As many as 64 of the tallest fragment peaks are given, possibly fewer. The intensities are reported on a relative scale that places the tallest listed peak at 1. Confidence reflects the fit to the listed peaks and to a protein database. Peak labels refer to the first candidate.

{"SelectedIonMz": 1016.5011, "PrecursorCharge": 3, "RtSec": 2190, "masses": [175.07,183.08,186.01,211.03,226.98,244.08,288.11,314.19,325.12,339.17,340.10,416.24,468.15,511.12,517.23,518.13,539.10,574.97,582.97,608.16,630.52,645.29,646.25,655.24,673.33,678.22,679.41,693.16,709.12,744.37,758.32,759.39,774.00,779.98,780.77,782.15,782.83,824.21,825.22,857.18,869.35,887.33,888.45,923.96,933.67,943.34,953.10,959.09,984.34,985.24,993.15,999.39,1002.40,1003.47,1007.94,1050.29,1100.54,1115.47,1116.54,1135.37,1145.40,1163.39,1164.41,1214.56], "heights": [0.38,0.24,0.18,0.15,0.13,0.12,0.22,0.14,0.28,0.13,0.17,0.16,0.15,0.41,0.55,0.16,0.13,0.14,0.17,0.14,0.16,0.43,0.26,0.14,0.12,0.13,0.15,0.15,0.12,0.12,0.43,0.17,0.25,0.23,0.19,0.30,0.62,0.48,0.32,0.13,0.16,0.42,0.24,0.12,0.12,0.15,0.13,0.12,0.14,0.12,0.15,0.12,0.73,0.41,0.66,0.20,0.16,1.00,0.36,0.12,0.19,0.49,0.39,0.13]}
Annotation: 175.07 y1 | 288.11 y2 | 416.24 y3 | 517.23 y4 | 518.13 y4 iso1 | 539.10 b6-NH3 | 645.29 y5 | 678.22 b13-H2O++ | 693.16 b7 | 744.37 b14++ | 758.32 y6 | 759.39 y6 iso1 | 779.98 b15++ | 824.21 b8 | 825.22 b8 iso1 | 869.35 y7-H2O | 887.33 y7 | 888.45 y7 iso1 | 943.34 y16++ | 984.34 y8-H2O | 999.39 y17++ | 1002.40 y8 | 1003.47 y8 iso1 | 1050.29 b10 | 1115.47 y9 | 1116.54 y9 iso1 | 1145.40 b21++ or b11-H2O | 1163.39 b11 | 1164.41 b11 iso1 | 1214.56 y10
Ranking:
1. AGNVDVHMPELPLNADC[Carbamidomethyl]VLDELQTQLR (almost certain, 99%)
Modifications: carbamidomethylation on C17
Molecular formula: C129H211N37O44S2
Precursor mass error: -1.2 ppm
Share of listed intensity explained: 58%
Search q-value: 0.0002
Taxon: Drosophila melanogaster
Precursor neutral mass: 3046.481 Da

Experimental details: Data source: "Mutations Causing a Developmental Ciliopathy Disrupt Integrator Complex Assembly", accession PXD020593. The study's record names Drosophila melanogaster and Homo sapiens. Digestion enzyme: trypsin. The spectra were recorded on Orbitrap Fusion. Fragment tolerance: 0.5 m/z.